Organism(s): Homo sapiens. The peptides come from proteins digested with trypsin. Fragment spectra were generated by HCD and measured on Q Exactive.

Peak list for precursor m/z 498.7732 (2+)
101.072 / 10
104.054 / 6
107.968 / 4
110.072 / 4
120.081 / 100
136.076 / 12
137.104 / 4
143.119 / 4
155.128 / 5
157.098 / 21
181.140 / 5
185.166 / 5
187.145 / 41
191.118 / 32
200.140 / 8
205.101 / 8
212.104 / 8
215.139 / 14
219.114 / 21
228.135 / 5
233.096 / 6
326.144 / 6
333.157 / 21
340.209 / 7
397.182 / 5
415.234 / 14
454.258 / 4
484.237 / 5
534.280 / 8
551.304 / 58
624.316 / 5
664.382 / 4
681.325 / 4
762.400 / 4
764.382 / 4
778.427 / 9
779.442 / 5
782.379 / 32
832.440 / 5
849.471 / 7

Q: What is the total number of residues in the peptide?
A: A total of 9 residues.

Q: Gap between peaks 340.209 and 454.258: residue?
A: With a residue mass of 114.043, asparagine (N) matches the gap of 114.049.

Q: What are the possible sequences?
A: FANLPNNAK[+8.0142]
Match confidence: firm, 99%

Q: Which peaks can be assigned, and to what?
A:
155.128,y1
340.209,y3
454.258,y4
551.304,y5
664.382,y6
778.427,y7
849.471,y8
219.114,b2
333.157,b3
534.280,y5-NH3
832.440,y8-NH3
191.118,a2
200.140,internal NL-CO
212.104,internal PN
228.135,internal NL
397.182,internal PNNA
120.081,imm F

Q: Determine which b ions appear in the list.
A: b2 and b3.

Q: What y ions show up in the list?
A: y1, y3, y4, y5, y6, y7 and y8.

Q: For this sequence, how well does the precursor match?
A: Error in ppm: +3.9 (calculated m/z 498.7713).